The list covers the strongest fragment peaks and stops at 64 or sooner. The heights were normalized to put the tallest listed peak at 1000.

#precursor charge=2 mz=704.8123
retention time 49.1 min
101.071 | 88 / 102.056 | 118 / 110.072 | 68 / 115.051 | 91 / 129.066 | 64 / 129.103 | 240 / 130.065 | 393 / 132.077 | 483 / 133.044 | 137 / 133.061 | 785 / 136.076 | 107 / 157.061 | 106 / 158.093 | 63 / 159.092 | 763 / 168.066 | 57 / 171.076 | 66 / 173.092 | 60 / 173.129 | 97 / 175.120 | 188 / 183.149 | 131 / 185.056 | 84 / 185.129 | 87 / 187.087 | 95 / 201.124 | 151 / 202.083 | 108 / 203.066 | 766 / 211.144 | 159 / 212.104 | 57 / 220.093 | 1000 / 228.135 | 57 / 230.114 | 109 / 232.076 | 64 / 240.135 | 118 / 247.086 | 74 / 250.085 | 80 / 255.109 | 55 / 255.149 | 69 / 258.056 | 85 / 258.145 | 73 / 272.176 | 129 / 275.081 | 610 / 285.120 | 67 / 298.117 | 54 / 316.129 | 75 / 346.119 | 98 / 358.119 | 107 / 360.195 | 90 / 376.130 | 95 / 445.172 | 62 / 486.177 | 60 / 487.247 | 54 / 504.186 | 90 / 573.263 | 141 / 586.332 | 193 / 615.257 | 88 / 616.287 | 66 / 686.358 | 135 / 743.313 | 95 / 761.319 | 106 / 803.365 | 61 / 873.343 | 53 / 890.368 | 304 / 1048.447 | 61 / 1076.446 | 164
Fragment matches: 133.061 y1 +N, 220.093 y2 +S, 275.081 b2 +NC[+57.0215], 376.130 b3 +T, 504.186 b4 +Q, 761.319 b6 +KE, 890.368 b7 +E, 1076.446 b8 +W, 115.051 y1-H2O, 202.083 y2-H2O, 203.066 y2-NH3, 258.056 b2-NH3, 358.119 b3-H2O, 486.177 b4-H2O, 615.257 b5-NH3, 743.313 b6-H2O, 873.343 b7-NH3, 247.086 a2, 1048.447 a8, 173.129 int IS-CO, 201.124 int IS, 212.104 int TQ-H2O, 230.114 int TQ, 240.135 int KE-H2O, 258.145 int KE, 298.117 int EW-H2O, 316.129 int EW, 445.172 int EEW, 573.263 int KEEW, 101.071 immonium Q, 102.056 immonium E, 133.044 immonium C(cam), 159.092 immonium W
Candidates, best first:
  NC[+57.0215]TQKEEWISN, 0.99
Modifications: carbamidomethylation on C2; Chemical formula: C58H89N17O22S; Matched intensity: 65%; Bond coverage: 8 of 10; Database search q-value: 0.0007; Residues the ladder does not order: N1-C2, K5-E6

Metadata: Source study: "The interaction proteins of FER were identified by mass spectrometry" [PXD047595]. The sample originates from Arabidopsis thaliana. The sample: genotype: FER-GFP transgenic; treatment: FER-GFP pull-down. Enzyme: trypsin. For these measurements the instrument was Q Exactive Plus and fragmentation was done by HCD.